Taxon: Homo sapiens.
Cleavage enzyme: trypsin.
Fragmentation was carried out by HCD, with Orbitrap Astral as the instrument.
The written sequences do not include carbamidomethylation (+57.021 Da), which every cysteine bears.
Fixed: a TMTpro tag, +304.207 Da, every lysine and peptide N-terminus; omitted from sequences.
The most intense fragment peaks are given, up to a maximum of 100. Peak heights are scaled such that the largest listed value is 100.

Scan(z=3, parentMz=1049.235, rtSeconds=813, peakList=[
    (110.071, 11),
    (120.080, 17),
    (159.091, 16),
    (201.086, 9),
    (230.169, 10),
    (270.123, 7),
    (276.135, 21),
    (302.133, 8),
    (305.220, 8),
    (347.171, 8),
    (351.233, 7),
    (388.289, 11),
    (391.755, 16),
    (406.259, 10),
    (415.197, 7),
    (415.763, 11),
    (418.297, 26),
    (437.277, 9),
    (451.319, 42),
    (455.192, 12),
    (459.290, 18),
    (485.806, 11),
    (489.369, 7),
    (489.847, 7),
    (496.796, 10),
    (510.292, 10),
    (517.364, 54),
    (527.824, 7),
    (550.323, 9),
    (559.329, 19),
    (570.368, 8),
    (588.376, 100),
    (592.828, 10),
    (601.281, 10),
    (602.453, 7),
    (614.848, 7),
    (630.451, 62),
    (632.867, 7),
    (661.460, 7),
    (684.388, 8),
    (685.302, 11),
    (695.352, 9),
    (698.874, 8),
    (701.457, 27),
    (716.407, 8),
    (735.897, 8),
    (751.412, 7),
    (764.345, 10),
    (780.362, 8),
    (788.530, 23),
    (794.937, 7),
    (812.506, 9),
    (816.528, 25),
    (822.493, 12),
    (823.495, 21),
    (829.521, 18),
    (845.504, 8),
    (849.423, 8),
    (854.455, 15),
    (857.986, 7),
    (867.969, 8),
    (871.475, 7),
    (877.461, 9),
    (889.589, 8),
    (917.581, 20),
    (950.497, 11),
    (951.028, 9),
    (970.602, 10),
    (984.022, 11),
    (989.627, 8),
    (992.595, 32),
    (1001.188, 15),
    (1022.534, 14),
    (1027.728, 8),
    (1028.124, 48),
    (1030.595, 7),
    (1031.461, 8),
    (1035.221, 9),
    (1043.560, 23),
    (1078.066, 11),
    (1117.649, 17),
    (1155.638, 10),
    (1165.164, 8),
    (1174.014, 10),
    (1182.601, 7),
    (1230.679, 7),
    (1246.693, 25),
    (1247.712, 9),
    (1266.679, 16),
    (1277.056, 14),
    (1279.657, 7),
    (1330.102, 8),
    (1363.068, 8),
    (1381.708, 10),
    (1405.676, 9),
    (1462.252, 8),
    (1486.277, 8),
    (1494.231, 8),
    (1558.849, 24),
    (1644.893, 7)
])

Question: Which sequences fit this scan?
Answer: LVLWTAEEQGGVGAFQYYQLHK (confidence 99%)

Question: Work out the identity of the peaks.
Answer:
451.32 y1
588.38 y2
701.46 y3
351.23 y3^2+
829.52 y4
992.60 y5
496.80 y5^2+
1155.64 y6
751.41 y9^2+
1558.85 y10
950.50 y14^2+
418.30 b1
517.36 b2
630.45 b3
816.53 b4
917.58 b5
1117.65 b7
1246.69 b8
1644.89 b13
570.37 y2-H2O
812.51 y4-NH3
1266.68 y7-NH3
970.60 b6-H2O
489.37 a2
602.45 a3
788.53 a4
1043.56 precursor-NH3^3+
201.09 AE internal
276.14 FQ internal
302.13 TAE internal
347.17 AFQ internal
455.19 QYY internal
110.07 Imm-H
120.08 Imm-F
159.09 Imm-W